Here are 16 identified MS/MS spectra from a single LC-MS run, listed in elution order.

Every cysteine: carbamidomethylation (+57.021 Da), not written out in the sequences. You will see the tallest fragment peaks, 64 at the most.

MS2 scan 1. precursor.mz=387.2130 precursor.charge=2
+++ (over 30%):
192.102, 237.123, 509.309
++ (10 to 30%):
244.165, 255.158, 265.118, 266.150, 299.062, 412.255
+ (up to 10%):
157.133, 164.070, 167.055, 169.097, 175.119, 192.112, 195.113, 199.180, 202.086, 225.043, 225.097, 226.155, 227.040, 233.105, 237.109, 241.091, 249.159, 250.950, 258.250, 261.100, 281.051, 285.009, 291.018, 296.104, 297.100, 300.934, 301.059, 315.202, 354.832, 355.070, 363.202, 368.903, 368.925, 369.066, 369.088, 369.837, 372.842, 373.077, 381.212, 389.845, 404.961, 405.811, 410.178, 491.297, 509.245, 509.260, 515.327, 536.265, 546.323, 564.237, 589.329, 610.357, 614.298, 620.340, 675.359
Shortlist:
- YTPPAPK 99%
Formula: C37H56N8O10 | Explained intensity: 51% | Measured neutral mass: 772.411 Da | Residues whose order the peaks leave open: P6-K7
Peak assignments: 244.165 -> y2; 315.202 -> y3; 412.255 -> y4; 509.309 -> y5; 255.158 -> y5++; 610.357 -> y6; 265.118 -> b2; 226.155 -> y2-H2O; 237.123 -> a2; 169.097 -> internal PA; 195.113 -> internal PP; 266.150 -> internal PPA; 363.202 -> internal PPAP

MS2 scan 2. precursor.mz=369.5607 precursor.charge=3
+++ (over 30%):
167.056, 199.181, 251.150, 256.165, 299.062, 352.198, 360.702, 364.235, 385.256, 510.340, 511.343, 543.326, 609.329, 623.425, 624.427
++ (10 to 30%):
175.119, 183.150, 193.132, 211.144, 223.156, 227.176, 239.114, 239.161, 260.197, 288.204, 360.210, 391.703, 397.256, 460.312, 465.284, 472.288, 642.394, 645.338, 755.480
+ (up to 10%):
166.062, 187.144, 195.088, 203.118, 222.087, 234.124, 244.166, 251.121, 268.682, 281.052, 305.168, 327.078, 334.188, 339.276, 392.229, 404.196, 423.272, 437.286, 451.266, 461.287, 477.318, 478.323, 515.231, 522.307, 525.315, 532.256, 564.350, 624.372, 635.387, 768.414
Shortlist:
- ITHIVASPLR 98%
Formula: C50H87N15O13 | Explained intensity: 23% | Measured neutral mass: 1105.660 Da | Residues whose order the peaks leave open: I1-H3
Peak assignments: 175.119 -> y1; 288.204 -> y2; 385.256 -> y3; 193.132 -> y3++; 472.288 -> y4; 543.326 -> y5; 642.394 -> y6; 755.480 -> y7; 352.198 -> b3; 465.284 -> b4; 564.350 -> b5; 635.387 -> b6; 525.315 -> y5-H2O; 334.188 -> b3-H2O; 187.144 -> a2; 437.286 -> a4; 451.266 -> internal THIV

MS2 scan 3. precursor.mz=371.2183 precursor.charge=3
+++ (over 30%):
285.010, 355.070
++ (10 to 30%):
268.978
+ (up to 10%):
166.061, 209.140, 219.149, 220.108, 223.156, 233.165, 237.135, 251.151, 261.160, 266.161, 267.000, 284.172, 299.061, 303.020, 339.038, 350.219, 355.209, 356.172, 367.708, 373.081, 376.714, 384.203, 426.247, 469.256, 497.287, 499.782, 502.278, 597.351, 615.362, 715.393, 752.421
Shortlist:
- LFVHIFAHK 90%
Formula: C56H82N14O10 | Explained intensity: 14% | Measured neutral mass: 1110.633 Da | Residues whose order the peaks leave open: H8-K9
Peak assignments: 284.172 -> y2; 355.209 -> y3; 502.278 -> y4; 615.362 -> y5; 752.421 -> y6; 376.714 -> y6++; 426.247 -> y7++; 499.782 -> y8++; 261.160 -> b2; 497.287 -> b4; 266.161 -> y2-H2O; 233.165 -> a2

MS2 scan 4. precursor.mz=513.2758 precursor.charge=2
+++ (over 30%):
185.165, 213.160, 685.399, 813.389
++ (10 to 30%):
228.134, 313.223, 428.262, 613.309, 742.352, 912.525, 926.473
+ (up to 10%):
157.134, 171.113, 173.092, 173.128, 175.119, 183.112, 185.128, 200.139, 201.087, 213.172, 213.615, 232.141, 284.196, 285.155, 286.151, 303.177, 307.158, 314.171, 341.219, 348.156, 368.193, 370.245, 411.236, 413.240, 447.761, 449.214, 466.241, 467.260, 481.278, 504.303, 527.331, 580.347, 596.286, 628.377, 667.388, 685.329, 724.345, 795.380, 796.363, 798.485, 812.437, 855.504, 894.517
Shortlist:
- VLAEFYQR 99%
Formula: C48H72N12O13 | Explained intensity: 63% | Measured neutral mass: 1024.537 Da | Residues whose order the peaks leave open: none
Peak assignments: 175.119 -> y1; 303.177 -> y2; 466.241 -> y3; 613.309 -> y4; 307.158 -> y4++; 742.352 -> y5; 813.389 -> y6; 926.473 -> y7; 213.160 -> b2; 284.196 -> b3; 413.240 -> b4; 286.151 -> y2-NH3; 449.214 -> y3-NH3; 596.286 -> y4-NH3; 724.345 -> y5-H2O; 795.380 -> y6-H2O; 796.363 -> y6-NH3; 185.165 -> a2; 157.134 -> internal LA-CO; 173.092 -> internal AE-CO; 185.128 -> internal LA; 201.087 -> internal AE; 314.171 -> internal LAE; 348.156 -> internal AEF

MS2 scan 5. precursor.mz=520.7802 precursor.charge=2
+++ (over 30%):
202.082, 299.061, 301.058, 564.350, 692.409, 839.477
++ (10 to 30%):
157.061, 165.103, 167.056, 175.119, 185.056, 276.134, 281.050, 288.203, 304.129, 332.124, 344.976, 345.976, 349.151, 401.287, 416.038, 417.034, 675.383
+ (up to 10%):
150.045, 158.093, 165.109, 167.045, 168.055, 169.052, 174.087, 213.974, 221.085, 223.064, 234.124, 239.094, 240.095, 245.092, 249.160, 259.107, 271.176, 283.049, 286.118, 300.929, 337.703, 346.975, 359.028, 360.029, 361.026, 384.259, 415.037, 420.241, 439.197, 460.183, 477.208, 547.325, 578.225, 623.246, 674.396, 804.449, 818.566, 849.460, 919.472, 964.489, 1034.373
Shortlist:
- SNFQYILR 99%
Formula: C48H73N13O13 | Explained intensity: 57% | Measured neutral mass: 1039.546 Da | Residues whose order the peaks leave open: S1-N2
Peak assignments: 175.119 -> y1; 288.203 -> y2; 401.287 -> y3; 564.350 -> y4; 692.409 -> y5; 839.477 -> y6; 420.241 -> y6++; 202.082 -> b2; 349.151 -> b3; 477.208 -> b4; 158.093 -> y1-NH3; 271.176 -> y2-NH3; 384.259 -> y3-NH3; 547.325 -> y4-NH3; 675.383 -> y5-NH3; 185.056 -> b2-NH3; 332.124 -> b3-NH3; 460.183 -> b4-NH3; 623.246 -> b5-NH3; 174.087 -> a2; 276.134 -> internal FQ; 439.197 -> internal FQY

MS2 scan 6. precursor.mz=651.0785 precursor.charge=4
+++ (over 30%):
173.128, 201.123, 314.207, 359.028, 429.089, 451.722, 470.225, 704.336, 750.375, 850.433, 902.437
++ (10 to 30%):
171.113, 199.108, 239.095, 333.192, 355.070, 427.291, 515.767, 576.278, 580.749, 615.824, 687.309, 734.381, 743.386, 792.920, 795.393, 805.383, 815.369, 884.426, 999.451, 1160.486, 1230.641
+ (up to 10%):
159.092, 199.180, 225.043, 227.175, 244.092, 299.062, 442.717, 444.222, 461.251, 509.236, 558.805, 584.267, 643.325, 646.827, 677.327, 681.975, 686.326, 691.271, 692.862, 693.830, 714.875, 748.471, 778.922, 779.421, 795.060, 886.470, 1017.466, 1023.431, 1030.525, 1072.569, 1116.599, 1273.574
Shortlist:
- SIILLHACAHNPTGVDPTQDQWK 99%
Formula: C114H177N33O35S | Explained intensity: 71% | Measured neutral mass: 2600.285 Da | Residues whose order the peaks leave open: S1-I2, L5-A7, C8-H10, P12-T13, W22-K23
Peak assignments: 333.192 -> y2; 461.251 -> y3; 576.278 -> y4; 704.336 -> y5; 805.383 -> y6; 902.437 -> y7; 451.722 -> y7++; 1017.466 -> y8; 509.236 -> y8++; 686.326 -> y12++; 201.123 -> b2; 314.207 -> b3; 427.291 -> b4; 748.471 -> b7; 1116.599 -> b10; 558.805 -> b10++; 1230.641 -> b11; 615.824 -> b11++; 714.875 -> b13++; 743.386 -> b14++; 792.920 -> b15++; 850.433 -> b16++; 444.222 -> y3-NH3; 687.309 -> y5-NH3; 884.426 -> y7-H2O; 442.717 -> y7-H2O++; 999.451 -> y8-H2O; 677.327 -> y12-H2O++; 734.381 -> b14-H2O++; 173.128 -> a2; 646.827 -> precursor-NH3++++; 171.113 -> internal PT-CO; 199.108 -> internal PT; 199.180 -> internal II-CO; 227.175 -> internal II; 244.092 -> internal QD; 470.225 -> internal PTGVD; 159.092 -> imm. W

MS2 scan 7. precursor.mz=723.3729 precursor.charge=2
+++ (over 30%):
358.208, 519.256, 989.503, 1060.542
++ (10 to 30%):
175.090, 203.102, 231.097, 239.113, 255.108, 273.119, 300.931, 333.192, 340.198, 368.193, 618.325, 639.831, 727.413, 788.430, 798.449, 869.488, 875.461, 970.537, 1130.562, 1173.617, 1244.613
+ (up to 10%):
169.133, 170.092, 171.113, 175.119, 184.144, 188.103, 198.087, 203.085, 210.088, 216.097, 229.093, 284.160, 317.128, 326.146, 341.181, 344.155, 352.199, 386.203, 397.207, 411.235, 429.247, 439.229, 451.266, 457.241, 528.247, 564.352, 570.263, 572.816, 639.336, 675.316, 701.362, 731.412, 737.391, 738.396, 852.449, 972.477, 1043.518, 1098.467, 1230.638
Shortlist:
- GGTGIANSGLVGEWK 99%
Formula: C63H100N18O21 | Explained intensity: 57% | Measured neutral mass: 1444.731 Da | Residues whose order the peaks leave open: G1-T3, G12-E13, W14-K15
Peak assignments: 333.192 -> y2; 519.256 -> y4; 618.325 -> y5; 731.412 -> y6; 788.430 -> y7; 875.461 -> y8; 989.503 -> y9; 1060.542 -> y10; 1173.617 -> y11; 1230.638 -> y12; 216.097 -> b3; 273.119 -> b4; 386.203 -> b5; 457.241 -> b6; 972.477 -> y9-NH3; 1043.518 -> y10-NH3; 198.087 -> b3-H2O; 255.108 -> b4-H2O; 368.193 -> b5-H2O; 439.229 -> b6-H2O; 188.103 -> a3; 358.208 -> a5; 429.247 -> a6; 171.113 -> internal GI
Looks chimeric with: AMNCTAAYIYIR [z=2] - 175.119 -> y1; 203.085 -> b2; 317.128 -> b3; 451.266 -> y3; 564.352 -> y4; 727.413 -> y5; 798.449 -> y6; 869.488 -> y7; 970.537 -> y8; 1130.562 -> y9; 1244.613 -> y10

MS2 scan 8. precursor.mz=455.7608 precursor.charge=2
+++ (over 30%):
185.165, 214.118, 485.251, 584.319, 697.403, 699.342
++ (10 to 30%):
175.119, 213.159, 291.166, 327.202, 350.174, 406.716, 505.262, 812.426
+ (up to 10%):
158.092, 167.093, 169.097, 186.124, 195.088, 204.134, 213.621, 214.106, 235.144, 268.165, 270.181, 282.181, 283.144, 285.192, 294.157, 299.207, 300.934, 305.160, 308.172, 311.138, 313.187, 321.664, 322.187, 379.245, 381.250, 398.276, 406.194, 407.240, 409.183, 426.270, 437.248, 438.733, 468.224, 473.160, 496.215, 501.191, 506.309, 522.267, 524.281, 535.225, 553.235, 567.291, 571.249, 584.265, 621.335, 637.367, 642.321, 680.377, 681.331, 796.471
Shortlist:
- GGVLVYFR 99%
Formula: C44H67N11O10 | Explained intensity: 63% | Measured neutral mass: 909.507 Da | Residues whose order the peaks leave open: none
Peak assignments: 175.119 -> y1; 322.187 -> y2; 485.251 -> y3; 584.319 -> y4; 697.403 -> y5; 796.471 -> y6; 214.118 -> b3; 327.202 -> b4; 426.270 -> b5; 158.092 -> y1-NH3; 305.160 -> y2-NH3; 468.224 -> y3-NH3; 567.291 -> y4-NH3; 680.377 -> y5-NH3; 186.124 -> a3; 299.207 -> a4; 398.276 -> a5; 185.165 -> internal VL-CO; 213.159 -> internal VL; 270.181 -> internal GVL; 283.144 -> internal YF-CO; 311.138 -> internal YF

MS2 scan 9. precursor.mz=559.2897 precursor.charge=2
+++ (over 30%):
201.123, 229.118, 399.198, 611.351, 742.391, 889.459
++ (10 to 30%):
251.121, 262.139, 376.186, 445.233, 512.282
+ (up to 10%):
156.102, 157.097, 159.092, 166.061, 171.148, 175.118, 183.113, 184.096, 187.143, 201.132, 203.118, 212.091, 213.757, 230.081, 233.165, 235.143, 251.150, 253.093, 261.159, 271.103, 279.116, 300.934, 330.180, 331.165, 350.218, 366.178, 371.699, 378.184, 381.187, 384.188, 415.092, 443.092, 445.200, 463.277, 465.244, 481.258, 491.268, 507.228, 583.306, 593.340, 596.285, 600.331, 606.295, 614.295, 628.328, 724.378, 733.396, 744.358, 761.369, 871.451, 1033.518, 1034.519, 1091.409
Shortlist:
- DLFMVIHDK 99%
Formula: C51H80N12O14S | Explained intensity: 86% | Measured neutral mass: 1116.565 Da | Residues whose order the peaks leave open: D1-L2, D8-K9
Peak assignments: 262.139 -> y2; 399.198 -> y3; 512.282 -> y4; 611.351 -> y5; 742.391 -> y6; 371.699 -> y6++; 889.459 -> y7; 445.233 -> y7++; 229.118 -> b2; 376.186 -> b3; 507.228 -> b4; 606.295 -> b5; 381.187 -> y3-H2O; 593.340 -> y5-H2O; 724.378 -> y6-H2O; 871.451 -> y7-H2O; 201.123 -> a2; 233.165 -> internal LF-CO; 251.121 -> internal FM-CO; 251.150 -> internal IH; 253.093 -> internal HD; 261.159 -> internal LF; 279.116 -> internal FM; 350.218 -> internal VIH; 366.178 -> internal IHD; 378.184 -> internal FMV; 465.244 -> internal VIHD; 481.258 -> internal MVIH; 491.268 -> internal LFMV

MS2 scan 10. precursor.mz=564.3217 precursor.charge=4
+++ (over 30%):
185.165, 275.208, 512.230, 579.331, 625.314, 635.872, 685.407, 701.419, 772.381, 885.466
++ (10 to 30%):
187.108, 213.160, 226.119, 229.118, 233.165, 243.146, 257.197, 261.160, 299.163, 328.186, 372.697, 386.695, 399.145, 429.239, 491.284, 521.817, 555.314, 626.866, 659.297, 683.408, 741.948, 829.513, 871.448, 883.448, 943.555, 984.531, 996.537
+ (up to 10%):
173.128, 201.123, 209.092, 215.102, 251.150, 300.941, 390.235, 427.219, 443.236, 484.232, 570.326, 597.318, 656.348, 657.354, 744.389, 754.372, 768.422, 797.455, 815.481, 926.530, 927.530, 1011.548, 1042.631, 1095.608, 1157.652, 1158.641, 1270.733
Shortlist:
- TCHLIFIVLDVNKPLTDKK 99%
Formula: C103H172N26O28S | Explained intensity: 86% | Measured neutral mass: 2253.258 Da | Residues whose order the peaks leave open: T1-H3, P14-L15
Peak assignments: 275.208 -> y2; 390.235 -> y3; 491.284 -> y4; 701.419 -> y6; 829.513 -> y7; 943.555 -> y8; 1042.631 -> y9; 521.817 -> y9++; 1157.652 -> y10; 579.331 -> y10++; 1270.733 -> y11; 635.872 -> y11++; 685.407 -> y12++; 741.948 -> y13++; 815.481 -> y14++; 399.145 -> b3; 512.230 -> b4; 625.314 -> b5; 772.381 -> b6; 386.695 -> b6++; 885.466 -> b7; 443.236 -> b7++; 984.531 -> b8; 257.197 -> y2-H2O; 187.108 -> y3-NH3++; 683.408 -> y6-H2O; 926.530 -> y8-NH3; 570.326 -> y10-H2O++; 626.866 -> y11-H2O++; 754.372 -> b6-H2O; 768.422 -> b13-H2O++; 484.232 -> a4; 597.318 -> a5; 744.389 -> a6; 185.165 -> internal IV-CO; 201.123 -> internal LD-CO; 213.160 -> internal IV; 215.102 -> internal DV; 229.118 -> internal LD; 233.165 -> internal IF-CO; 243.146 -> internal NK; 251.150 -> internal HL; 261.160 -> internal IF; 328.186 -> internal VLD; 427.219 -> internal PLTD; 555.314 -> internal PLTDK; 927.530 -> y8-NH3 M+1

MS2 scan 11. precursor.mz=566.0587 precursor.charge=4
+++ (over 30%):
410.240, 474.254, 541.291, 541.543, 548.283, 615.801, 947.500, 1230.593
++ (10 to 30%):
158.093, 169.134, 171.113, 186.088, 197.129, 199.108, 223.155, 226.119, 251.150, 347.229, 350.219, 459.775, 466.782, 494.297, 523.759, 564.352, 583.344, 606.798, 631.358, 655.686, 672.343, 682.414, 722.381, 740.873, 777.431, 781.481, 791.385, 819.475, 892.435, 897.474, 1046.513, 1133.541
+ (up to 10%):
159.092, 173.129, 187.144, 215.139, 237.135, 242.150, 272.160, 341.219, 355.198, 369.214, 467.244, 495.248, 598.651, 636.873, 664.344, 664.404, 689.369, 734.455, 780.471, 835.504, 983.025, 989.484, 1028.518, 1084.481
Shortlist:
- VPTGLTIVHLPSGPTCHFSIK 99%
Formula: C103H165N27O28S | Explained intensity: 58% | Measured neutral mass: 2260.206 Da | Residues whose order the peaks leave open: T3-G4, T6-I7, S19-K21
Peak assignments: 347.229 -> y3; 494.297 -> y4; 631.358 -> y5; 791.385 -> y6; 892.435 -> y7; 989.484 -> y8; 495.248 -> y8++; 1046.513 -> y9; 523.759 -> y9++; 1133.541 -> y10; 1230.593 -> y11; 615.801 -> y11++; 672.343 -> y12++; 740.873 -> y13++; 897.474 -> y16++; 598.651 -> y16+++; 541.291 -> y20++++; 197.129 -> b2; 355.198 -> b4; 682.414 -> b7; 781.481 -> b8; 459.775 -> b9++; 636.873 -> b13++; 606.798 -> y11-H2O++; 664.404 -> b7-H2O; 169.134 -> a2; 171.113 -> internal GL; 187.144 -> internal LT-CO; 199.108 -> internal PT; 215.139 -> internal LT; 223.155 -> internal HL-CO; 237.135 -> internal VH; 251.150 -> internal HL; 272.160 -> internal TGL; 350.219 -> internal IVH; 369.214 -> internal PTGL; 583.344 -> internal PTGLTI; 541.543 -> y20++++ M+1

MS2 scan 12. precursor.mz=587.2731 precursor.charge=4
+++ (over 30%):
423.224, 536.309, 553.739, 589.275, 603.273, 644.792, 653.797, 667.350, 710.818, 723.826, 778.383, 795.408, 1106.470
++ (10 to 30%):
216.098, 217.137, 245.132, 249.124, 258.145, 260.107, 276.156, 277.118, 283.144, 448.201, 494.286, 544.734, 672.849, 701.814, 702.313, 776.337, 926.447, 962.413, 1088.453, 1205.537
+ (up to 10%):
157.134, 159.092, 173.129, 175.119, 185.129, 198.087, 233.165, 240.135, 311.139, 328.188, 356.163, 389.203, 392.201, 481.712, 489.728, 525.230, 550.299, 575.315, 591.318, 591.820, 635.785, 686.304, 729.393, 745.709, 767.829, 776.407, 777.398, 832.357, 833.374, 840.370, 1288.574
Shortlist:
- YFHTHFESGVTNMQMIFEK 99%
Formula: C107H152N26O30S2 | Explained intensity: 81% | Measured neutral mass: 2345.063 Da | Residues whose order the peaks leave open: Y1-F2, T4-H5, E18-K19
Peak assignments: 276.156 -> y2; 423.224 -> y3; 536.309 -> y4; 667.350 -> y5; 795.408 -> y6; 926.447 -> y7; 311.139 -> b2; 448.201 -> b3; 686.304 -> b5; 833.374 -> b6; 962.413 -> b7; 481.712 -> b7++; 525.230 -> b8++; 1106.470 -> b9; 553.739 -> b9++; 1205.537 -> b10; 603.273 -> b10++; 653.797 -> b11++; 710.818 -> b12++; 776.337 -> b13++; 840.370 -> b14++; 258.145 -> y2-H2O; 777.398 -> y6-H2O; 778.383 -> y6-NH3; 389.203 -> y6-H2O++; 1088.453 -> b9-H2O; 544.734 -> b9-H2O++; 1288.574 -> b11-H2O; 644.792 -> b11-H2O++; 701.814 -> b12-H2O++; 767.829 -> b13-NH3++; 283.144 -> a2; 198.087 -> internal TN-H2O; 216.098 -> internal TN; 217.137 -> internal MI-CO; 245.132 -> internal MI; 249.124 -> internal FE-CO; 260.107 -> internal MQ; 277.118 -> internal FE; 392.201 -> internal MIF; 702.313 -> b12-H2O++ M+1

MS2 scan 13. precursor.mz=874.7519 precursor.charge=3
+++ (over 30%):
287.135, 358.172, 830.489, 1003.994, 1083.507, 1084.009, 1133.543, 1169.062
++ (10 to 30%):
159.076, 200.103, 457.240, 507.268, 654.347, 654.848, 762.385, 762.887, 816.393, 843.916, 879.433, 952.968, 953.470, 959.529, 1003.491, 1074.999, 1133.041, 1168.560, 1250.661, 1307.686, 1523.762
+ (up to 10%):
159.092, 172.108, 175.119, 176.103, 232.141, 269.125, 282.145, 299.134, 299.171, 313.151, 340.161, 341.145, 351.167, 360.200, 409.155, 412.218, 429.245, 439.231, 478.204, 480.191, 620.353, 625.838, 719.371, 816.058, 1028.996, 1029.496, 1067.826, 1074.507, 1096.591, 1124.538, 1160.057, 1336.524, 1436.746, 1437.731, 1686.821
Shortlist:
- SAQAVCTFAYSEGPGHEPIIFQGR 99%
Formula: C116H172N32O36S | Explained intensity: 90% | Measured neutral mass: 2621.234 Da | Residues whose order the peaks leave open: S1-A2, S11-E12, P14-G15, P18-I19
Peak assignments: 175.119 -> y1; 232.141 -> y2; 360.200 -> y3; 507.268 -> y4; 620.353 -> y5; 830.489 -> y7; 959.529 -> y8; 1096.591 -> y9; 1250.661 -> y11; 625.838 -> y11++; 1307.686 -> y12; 654.347 -> y12++; 1523.762 -> y14; 762.385 -> y14++; 1686.821 -> y15; 843.916 -> y15++; 879.433 -> y16++; 952.968 -> y17++; 1003.491 -> y18++; 1083.507 -> y19++; 1133.041 -> y20++; 1168.560 -> y21++; 159.076 -> b2; 287.135 -> b3; 358.172 -> b4; 457.240 -> b5; 1074.507 -> y19-H2O++; 1074.999 -> y19-NH3++; 1124.538 -> y20-NH3++; 1160.057 -> y21-NH3++; 269.125 -> b3-H2O; 340.161 -> b4-H2O; 341.145 -> b4-NH3; 439.231 -> b5-H2O; 429.245 -> a5; 172.108 -> internal AQ-CO; 200.103 -> internal AQ; 299.171 -> internal QAV; 409.155 -> internal CTF; 480.191 -> internal CTFA; 654.848 -> y12++ M+1; 762.887 -> y14++ M+1; 953.470 -> y17++ M+1; 1003.994 -> y18++ M+1; 1084.009 -> y19++ M+1; 1133.543 -> y20++ M+1; 1169.062 -> y21++ M+1

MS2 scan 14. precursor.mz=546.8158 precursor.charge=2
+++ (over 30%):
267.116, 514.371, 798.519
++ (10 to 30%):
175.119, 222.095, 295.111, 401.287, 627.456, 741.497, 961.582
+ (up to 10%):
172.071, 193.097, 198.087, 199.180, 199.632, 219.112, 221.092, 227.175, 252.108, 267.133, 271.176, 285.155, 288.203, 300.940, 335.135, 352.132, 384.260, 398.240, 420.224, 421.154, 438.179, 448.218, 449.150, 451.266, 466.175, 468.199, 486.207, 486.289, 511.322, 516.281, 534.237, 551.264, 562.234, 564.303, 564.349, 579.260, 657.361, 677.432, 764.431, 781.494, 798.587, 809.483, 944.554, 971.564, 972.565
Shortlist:
- MYGNIIILR 99%
Formula: C50H85N13O12S | Explained intensity: 86% | Measured neutral mass: 1091.617 Da | Residues whose order the peaks leave open: none
Peak assignments: 175.119 -> y1; 288.203 -> y2; 401.287 -> y3; 514.371 -> y4; 627.456 -> y5; 741.497 -> y6; 798.519 -> y7; 961.582 -> y8; 295.111 -> b2; 352.132 -> b3; 466.175 -> b4; 579.260 -> b5; 271.176 -> y2-NH3; 384.260 -> y3-NH3; 781.494 -> y7-NH3; 944.554 -> y8-NH3; 449.150 -> b4-NH3; 562.234 -> b5-NH3; 267.116 -> a2; 438.179 -> a4; 551.264 -> a5; 172.071 -> internal GN; 193.097 -> internal YG-CO; 199.180 -> internal II-CO; 221.092 -> internal YG; 227.175 -> internal II; 285.155 -> internal GNI; 335.135 -> internal YGN; 398.240 -> internal GNII; 448.218 -> internal YGNI

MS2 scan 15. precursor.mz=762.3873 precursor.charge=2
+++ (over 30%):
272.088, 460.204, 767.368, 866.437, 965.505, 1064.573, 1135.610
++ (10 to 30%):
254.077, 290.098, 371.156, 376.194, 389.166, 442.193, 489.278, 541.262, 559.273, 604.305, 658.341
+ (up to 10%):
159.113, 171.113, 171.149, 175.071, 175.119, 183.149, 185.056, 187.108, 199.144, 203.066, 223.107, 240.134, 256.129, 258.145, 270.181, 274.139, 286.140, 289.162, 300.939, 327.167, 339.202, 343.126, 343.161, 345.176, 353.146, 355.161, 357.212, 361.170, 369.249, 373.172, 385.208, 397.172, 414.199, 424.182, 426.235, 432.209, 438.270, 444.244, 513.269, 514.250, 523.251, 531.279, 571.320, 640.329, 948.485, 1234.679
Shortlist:
- DSSVAVVVYDISNR 99%
Formula: C65H106N18O24 | Explained intensity: 87% | Measured neutral mass: 1522.760 Da | Residues whose order the peaks leave open: D1-S2
Peak assignments: 175.119 -> y1; 289.162 -> y2; 376.194 -> y3; 489.278 -> y4; 604.305 -> y5; 767.368 -> y6; 866.437 -> y7; 965.505 -> y8; 1064.573 -> y9; 1135.610 -> y10; 1234.679 -> y11; 203.066 -> b2; 290.098 -> b3; 389.166 -> b4; 460.204 -> b5; 559.273 -> b6; 658.341 -> b7; 948.485 -> y8-NH3; 185.056 -> b2-H2O; 272.088 -> b3-H2O; 371.156 -> b4-H2O; 442.193 -> b5-H2O; 541.262 -> b6-H2O; 640.329 -> b7-H2O; 175.071 -> a2; 361.170 -> a4; 432.209 -> a5; 531.279 -> a6; 159.113 -> internal SV-CO; 171.113 -> internal VA; 171.149 -> internal VV-CO; 187.108 -> internal SV; 199.144 -> internal VV; 240.134 -> internal SVA-H2O; 256.129 -> internal SSV-H2O; 258.145 -> internal SVA; 270.181 -> internal VAV; 274.139 -> internal SSV; 345.176 -> internal SSVA; 357.212 -> internal SVAV; 369.249 -> internal VAVV

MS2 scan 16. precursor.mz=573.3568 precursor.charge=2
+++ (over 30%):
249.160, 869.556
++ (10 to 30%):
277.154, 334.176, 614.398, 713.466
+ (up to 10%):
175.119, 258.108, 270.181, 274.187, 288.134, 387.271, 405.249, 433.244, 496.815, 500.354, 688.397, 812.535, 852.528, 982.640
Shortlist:
- YIGVVNLLVR 99%
Formula: C54H92N14O13 | Explained intensity: 98% | Measured neutral mass: 1144.699 Da | Residues whose order the peaks leave open: none
Peak assignments: 175.119 -> y1; 274.187 -> y2; 387.271 -> y3; 500.354 -> y4; 614.398 -> y5; 713.466 -> y6; 812.535 -> y7; 869.556 -> y8; 982.640 -> y9; 277.154 -> b2; 334.176 -> b3; 433.244 -> b4; 852.528 -> y8-NH3; 249.160 -> a2; 405.249 -> a4; 270.181 -> internal IGV

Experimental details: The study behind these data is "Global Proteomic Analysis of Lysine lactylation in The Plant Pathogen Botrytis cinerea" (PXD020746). Conditions of this sample: organism: Botrytis cinerea; strain: B05.10; material: mycelium; genotype: wild type; medium: YEPD; extract: anti-lactyllysine enriched tryptic peptides. Enzyme: trypsin. Recorded with HCD fragmentation (instrument: Q Exactive HF).